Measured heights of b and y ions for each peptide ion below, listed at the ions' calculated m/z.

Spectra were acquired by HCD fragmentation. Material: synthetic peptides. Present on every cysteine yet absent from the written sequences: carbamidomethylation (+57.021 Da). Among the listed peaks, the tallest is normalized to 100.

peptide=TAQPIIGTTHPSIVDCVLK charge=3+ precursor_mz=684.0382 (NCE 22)
```text
147.113 ... 1 (y1)
173.092 ... 6 (b2)
301.151 ... 9 (b3)
515.784 ... 1 (y9(2+))
584.313 ... 3 (y10(2+))
685.361 ... 2 (y12(2+))
713.872 ... 13 (y13(2+))
733.391 ... 1 (y6)
770.414 ... 8 (y14(2+))
826.956 ... 2 (y15(2+))
875.482 ... 100 (y16(2+))
939.511 ... 8 (y17(2+))
1030.560 ... 2 (y9)
```

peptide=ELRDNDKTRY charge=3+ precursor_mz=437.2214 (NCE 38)
```text
182.081 ... 20 (y1)
338.182 ... 23 (y2)
439.230 ... 100 (y3)
514.262 ... 11 (b4)
534.265 ... 13 (y8(2+))
567.325 ... 31 (y4)
682.352 ... 16 (y5)
```

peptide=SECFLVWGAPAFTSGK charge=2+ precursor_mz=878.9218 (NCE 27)
```text
147.113 ... 12 (y1)
377.113 ... 23 (b3)
524.181 ... 17 (b4)
637.265 ... 22 (b5)
707.372 ... 33 (y7)
736.333 ... 13 (b6)
778.409 ... 14 (y8)
835.431 ... 69 (y9)
1021.510 ... 100 (y10)
1120.579 ... 34 (y11)
1233.663 ... 15 (y12)
```

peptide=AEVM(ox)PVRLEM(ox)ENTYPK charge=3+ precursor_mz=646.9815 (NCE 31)
```text
147.113 ... 2 (y1)
201.087 ... 32 (b2)
244.166 ... 37 (y2)
300.155 ... 16 (b3)
407.229 ... 5 (y3)
447.191 ... 4 (b4)
508.277 ... 1 (y4)
622.320 ... 2 (y5)
648.816 ... 4 (y10(2+))
698.350 ... 3 (y11(2+))
746.877 ... 100 (y12(2+))
820.395 ... 26 (y13(2+))
869.929 ... 21 (y14(2+))
898.398 ... 1 (y7)
934.450 ... 1 (y15(2+))
```

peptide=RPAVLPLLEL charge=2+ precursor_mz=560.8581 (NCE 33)
```text
132.102 ... 9 (y1)
254.161 ... 1 (b2)
261.145 ... 6 (y2)
269.179 ... 2 (b5(2+))
317.705 ... 26 (b6(2+))
325.198 ... 1 (b3)
374.247 ... 4 (b7(2+))
424.267 ... 5 (b4)
430.789 ... 3 (b8(2+))
495.311 ... 1 (b9(2+))
537.351 ... 38 (b5)
584.365 ... 3 (y5)
634.404 ... 1 (b6)
697.449 ... 1 (y6)
747.488 ... 100 (b7)
860.572 ... 52 (b8)
989.614 ... 16 (b9)
```

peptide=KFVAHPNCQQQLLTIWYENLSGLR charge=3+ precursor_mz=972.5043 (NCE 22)
```text
175.119 ... 9 (y1)
288.203 ... 3 (y2)
345.224 ... 20 (y3)
432.257 ... 13 (y4)
446.276 ... 3 (b4)
545.341 ... 4 (y5)
569.288 ... 8 (y9(2+))
583.335 ... 17 (b5)
605.793 ... 7 (b10(2+))
625.830 ... 3 (y10(2+))
659.383 ... 13 (y6)
669.822 ... 25 (b11(2+))
676.354 ... 2 (y11(2+))
726.364 ... 62 (b12(2+))
732.896 ... 3 (y12(2+))
782.906 ... 90 (b13(2+))
788.426 ... 28 (y7)
789.438 ... 7 (y13(2+))
833.430 ... 64 (b14(2+))
853.467 ... 3 (y14(2+))
889.972 ... 100 (b15(2+))
951.489 ... 62 (y8)
954.461 ... 5 (b8)
983.012 ... 46 (b16(2+))
1064.543 ... 20 (b17(2+))
1129.065 ... 11 (b18(2+))
1137.569 ... 91 (y9)
1167.089 ... 8 (y19(2+))
1186.086 ... 3 (b19(2+))
1210.579 ... 4 (b10)
1235.618 ... 3 (y20(2+))
1242.628 ... 7 (b20(2+))
1250.653 ... 23 (y10)
1286.144 ... 8 (b21(2+))
1314.655 ... 3 (b22(2+))
1351.700 ... 36 (y11)
1371.197 ... 3 (b23(2+))
1464.785 ... 11 (y12)
1577.869 ... 5 (y13)
```

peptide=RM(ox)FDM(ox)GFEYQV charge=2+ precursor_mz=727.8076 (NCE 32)
```text
118.086 ... 11 (y1)
246.145 ... 13 (y2)
357.141 ... 14 (b5(2+))
385.652 ... 10 (b6(2+))
523.707 ... 15 (b8(2+))
566.239 ... 19 (b4)
713.275 ... 15 (b5)
770.296 ... 48 (b6)
889.376 ... 15 (y7)
917.364 ... 26 (b7)
1046.407 ... 100 (b8)
1209.470 ... 27 (b9)
```

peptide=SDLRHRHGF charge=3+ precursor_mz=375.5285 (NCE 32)
```text
166.086 ... 39 (y1)
203.066 ... 11 (b2)
223.108 ... 15 (y2)
327.167 ... 9 (y5(2+))
360.167 ... 21 (y3)
383.209 ... 15 (b6(2+))
405.218 ... 10 (y6(2+))
451.739 ... 8 (b7(2+))
461.760 ... 100 (y7(2+))
472.251 ... 9 (b4)
480.250 ... 12 (b8(2+))
516.268 ... 13 (y4)
519.273 ... 69 (y8(2+))
609.310 ... 4 (b5)
653.327 ... 30 (y5)
765.411 ... 6 (b6)
```

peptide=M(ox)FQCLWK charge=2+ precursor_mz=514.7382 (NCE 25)
```text
147.113 ... 75 (y1)
295.111 ... 30 (b2)
333.192 ... 70 (y2)
367.686 ... 3 (y5(2+))
423.170 ... 26 (b3)
441.221 ... 3 (y6(2+))
446.276 ... 15 (y3)
583.200 ... 12 (b4)
606.307 ... 62 (y4)
696.284 ... 18 (b5)
734.365 ... 100 (y5)
881.434 ... 36 (y6)
882.364 ... 16 (b6)
```

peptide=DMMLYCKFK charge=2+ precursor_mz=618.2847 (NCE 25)
```text
147.113 ... 14 (y1)
247.075 ... 99 (b2)
294.181 ... 14 (y2)
373.189 ... 1 (y5(2+))
378.115 ... 65 (b3)
422.276 ... 9 (y3)
429.731 ... 10 (y6(2+))
491.199 ... 18 (b4)
495.251 ... 78 (y7(2+))
560.771 ... 47 (y8(2+))
582.307 ... 32 (y4)
654.263 ... 6 (b5)
745.370 ... 100 (y5)
814.293 ... 4 (b6)
858.454 ... 93 (y6)
942.388 ... 3 (b7)
989.495 ... 74 (y7)
1089.457 ... 11 (b8)
```

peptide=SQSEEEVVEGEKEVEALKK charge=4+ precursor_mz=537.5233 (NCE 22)
```text
147.113 ... 2 (y1)
216.098 ... 27 (b2)
230.168 ... 1 (y4(2+))
303.130 ... 2 (b3)
344.224 ... 1 (y6(2+))
420.566 ... 3 (y11(3+))
453.589 ... 11 (y12(3+))
459.329 ... 2 (y4)
472.792 ... 1 (y8(2+))
486.612 ... 4 (y13(3+))
529.626 ... 2 (y14(3+))
561.215 ... 2 (b5)
565.824 ... 17 (y10(2+))
572.640 ... 2 (y15(3+))
588.372 ... 2 (y5)
615.654 ... 4 (y16(3+))
630.346 ... 30 (y11(2+))
644.665 ... 100 (y17(3+))
679.880 ... 24 (y12(2+))
690.258 ... 9 (b6)
729.414 ... 6 (y13(2+))
730.823 ... 2 (b13(2+))
780.357 ... 2 (b14(2+))
789.326 ... 10 (b7)
793.935 ... 3 (y14(2+))
858.457 ... 9 (y15(2+))
```

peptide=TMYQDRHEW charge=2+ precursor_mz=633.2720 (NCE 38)
```text
205.097 ... 100 (y1)
233.095 ... 27 (b2)
466.706 ... 8 (b7(2+))
471.199 ... 9 (y3)
517.228 ... 12 (y7(2+))
627.300 ... 29 (y4)
742.327 ... 22 (y5)
795.345 ... 18 (b6)
870.385 ... 43 (y6)
932.404 ... 8 (b7)
1033.449 ... 88 (y7)
1164.489 ... 8 (y8)
```

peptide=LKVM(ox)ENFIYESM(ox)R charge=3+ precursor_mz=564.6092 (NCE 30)
```text
175.119 ... 4 (y1)
242.186 ... 2 (b2)
351.150 ... 11 (y5(2+))
366.191 ... 8 (b6(2+))
409.186 ... 24 (y3)
439.726 ... 9 (b7(2+))
538.229 ... 29 (y4)
617.333 ... 2 (b5)
701.292 ... 100 (y5)
731.376 ... 16 (b6)
878.444 ... 46 (b7)
991.528 ... 10 (b8)
```

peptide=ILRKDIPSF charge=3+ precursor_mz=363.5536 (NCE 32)
```text
166.086 ... 94 (y1)
227.175 ... 3 (b2)
253.118 ... 9 (y2)
313.703 ... 18 (b5(2+))
350.171 ... 4 (y3)
370.245 ... 10 (b6(2+))
383.277 ... 9 (b3)
462.287 ... 2 (b8(2+))
511.371 ... 3 (b4)
626.398 ... 100 (b5)
739.482 ... 15 (b6)
```